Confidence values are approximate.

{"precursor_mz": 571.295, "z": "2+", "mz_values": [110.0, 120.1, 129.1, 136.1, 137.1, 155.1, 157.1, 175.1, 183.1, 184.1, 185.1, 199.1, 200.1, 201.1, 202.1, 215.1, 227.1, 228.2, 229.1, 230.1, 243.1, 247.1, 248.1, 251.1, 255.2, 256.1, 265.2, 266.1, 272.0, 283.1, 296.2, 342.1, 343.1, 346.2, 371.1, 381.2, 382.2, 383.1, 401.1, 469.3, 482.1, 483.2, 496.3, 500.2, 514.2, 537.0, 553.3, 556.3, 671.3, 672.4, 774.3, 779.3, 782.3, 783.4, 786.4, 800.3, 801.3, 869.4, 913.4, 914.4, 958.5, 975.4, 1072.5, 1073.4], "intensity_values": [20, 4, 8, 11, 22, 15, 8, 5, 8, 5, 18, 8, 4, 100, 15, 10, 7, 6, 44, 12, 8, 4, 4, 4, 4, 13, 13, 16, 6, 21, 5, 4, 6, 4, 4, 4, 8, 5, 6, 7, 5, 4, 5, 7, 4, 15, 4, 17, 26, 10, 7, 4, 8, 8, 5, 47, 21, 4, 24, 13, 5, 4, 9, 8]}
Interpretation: DLIEDSSVQK[Label:13C(6)15N(2)]
Confidence in the match: 0.99
Elemental formula: C41[13C]6H80N10[15N]2O20
Calculated monoisotopic mass: 1140.5754 Da
Explained intensity: 56%
Cleavages seen: 8 of 9
Peak labels: 137.1 = y1-H2O; 155.1 = y1; 201.1 = a2; 229.1 = b2; 265.2 = y2-H2O; 266.1 = y2-NH3; 283.1 = y2; 342.1 = b3; 382.2 = y3; 469.3 = y4; 556.3 = y5; 671.3 = y6; 672.4 = y6 isotope; 782.3 = y7-H2O; 800.3 = y7; 801.3 = y7 isotope; 913.4 = y8; 914.4 = y8 isotope

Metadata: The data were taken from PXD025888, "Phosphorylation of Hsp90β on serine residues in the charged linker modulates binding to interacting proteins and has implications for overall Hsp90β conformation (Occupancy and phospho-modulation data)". In terms of species, the sample is from Homo sapiens. The peptides were measured on Orbitrap Fusion. Fragment m/z values are accurate only to about 0.5.